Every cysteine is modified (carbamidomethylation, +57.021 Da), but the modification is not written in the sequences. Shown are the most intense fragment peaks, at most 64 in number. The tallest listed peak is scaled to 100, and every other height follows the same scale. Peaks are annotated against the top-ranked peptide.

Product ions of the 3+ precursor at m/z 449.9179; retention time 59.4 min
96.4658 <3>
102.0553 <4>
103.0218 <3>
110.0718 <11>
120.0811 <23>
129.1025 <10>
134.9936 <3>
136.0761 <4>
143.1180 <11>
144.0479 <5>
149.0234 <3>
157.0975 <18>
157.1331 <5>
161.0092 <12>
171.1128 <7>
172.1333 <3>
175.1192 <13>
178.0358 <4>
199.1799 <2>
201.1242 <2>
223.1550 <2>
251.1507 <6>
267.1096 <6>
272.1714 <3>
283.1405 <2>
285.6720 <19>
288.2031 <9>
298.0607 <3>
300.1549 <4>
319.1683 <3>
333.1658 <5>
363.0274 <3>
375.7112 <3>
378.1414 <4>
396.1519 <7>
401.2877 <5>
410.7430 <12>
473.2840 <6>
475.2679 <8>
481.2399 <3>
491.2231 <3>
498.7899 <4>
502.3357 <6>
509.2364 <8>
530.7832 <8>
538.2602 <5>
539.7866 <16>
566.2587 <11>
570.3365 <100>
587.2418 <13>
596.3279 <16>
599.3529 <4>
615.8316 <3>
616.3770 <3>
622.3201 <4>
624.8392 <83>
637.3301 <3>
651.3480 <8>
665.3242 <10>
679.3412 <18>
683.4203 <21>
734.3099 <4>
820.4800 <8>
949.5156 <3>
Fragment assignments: 570.3365 -> y5 | 624.8392 -> y11²⁺ | 683.4203 -> y6 | 285.6720 -> y5²⁺ | 157.0975 -> b2 | 539.7866 -> y9²⁺ | 596.3279 -> y10²⁺ | 175.1192 -> y1 | 410.7430 -> y7²⁺ | 110.0718 -> imm. H | 143.1180 -> int(GI-CO) | 665.3242 -> b6 | 129.1025 -> a2 | 288.2031 -> y2 | 475.2679 -> y8²⁺ | 509.2364 -> int(IEEH) | 820.4800 -> y7 | 171.1128 -> int(GI) | 396.1519 -> int(EEH) | 251.1507 -> int(HL) | 473.2840 -> y4 | 267.1096 -> int(EH) | 333.1658 -> b6²⁺ | 378.1414 -> int(EEH-H2O) | 300.1549 -> int(GIE) | 102.0553 -> imm. E | 615.8316 -> y11-H2O²⁺ | 949.5156 -> y8 | 637.3301 -> a6 | 223.1550 -> int(HL-CO) | 283.1405 -> int(PGQ)
Ranking: {"VGIEEHLPGQIR": "very strong"}
Molecular formula: C59H98N18O18; Monoisotopic mass: 1346.7306 Da; Error: +0.9 ppm; Explained intensity: 70%; Bonds covered: 10 of 11; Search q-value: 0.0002; Protein match: Clu-1 (WBGene00090492, A0A2A6BQ33); Organism: Pristionchus pacificus; Order taken from the database: G9-Q10

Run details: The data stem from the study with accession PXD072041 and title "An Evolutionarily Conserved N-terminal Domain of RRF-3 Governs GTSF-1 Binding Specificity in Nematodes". Species listed for the study: Caenorhabditis briggsae and Pristionchus pacificus. Experimental condition: material: whole animals (gravid adults); genotype: wild type; treatment: IgG control (rabbit IgG); time: adult; extract: immunoprecipitation. Proteins were digested with trypsin. These are HCD spectra acquired on Q Exactive Plus.